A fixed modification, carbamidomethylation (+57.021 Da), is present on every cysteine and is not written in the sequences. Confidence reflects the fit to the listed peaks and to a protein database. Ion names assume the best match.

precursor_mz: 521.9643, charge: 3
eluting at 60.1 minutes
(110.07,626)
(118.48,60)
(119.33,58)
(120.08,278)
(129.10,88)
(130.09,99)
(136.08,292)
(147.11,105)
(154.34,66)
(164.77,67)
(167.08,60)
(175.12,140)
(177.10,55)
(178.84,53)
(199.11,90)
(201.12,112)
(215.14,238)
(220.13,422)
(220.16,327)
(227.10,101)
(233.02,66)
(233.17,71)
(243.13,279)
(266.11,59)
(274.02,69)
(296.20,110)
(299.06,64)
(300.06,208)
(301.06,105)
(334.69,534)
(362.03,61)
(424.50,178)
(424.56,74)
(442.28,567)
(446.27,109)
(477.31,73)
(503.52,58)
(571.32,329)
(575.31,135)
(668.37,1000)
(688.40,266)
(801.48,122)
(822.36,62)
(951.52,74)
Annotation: 175.12 is y(1), 442.28 is y(4), 571.32 is y(5), 668.37 is y(6), 334.69 is y(6)++, 951.52 is y(9), 201.12 is b(2), 296.20 is b(3)-H2O
Rank 1: VTILDAPSVPEGPLR - very likely
Molecular formula: C70H118N18O22; Explained intensity: 36%; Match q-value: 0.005; Protein: Bent, isoform F (bt, D1YSG0); Measured neutral mass: 1562.871 Da; Order not fixed by the main ion series: V1-T2, I3-A6, P7-V9, G12-L14

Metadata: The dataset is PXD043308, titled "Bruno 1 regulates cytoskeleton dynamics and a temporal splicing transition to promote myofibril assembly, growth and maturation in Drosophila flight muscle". Source organism: Drosophila melanogaster. Experimental condition: material: flight muscle. The peptides come from proteins digested with trypsin. Peptides were fragmented with HCD and the spectra were recorded on Q Exactive HF.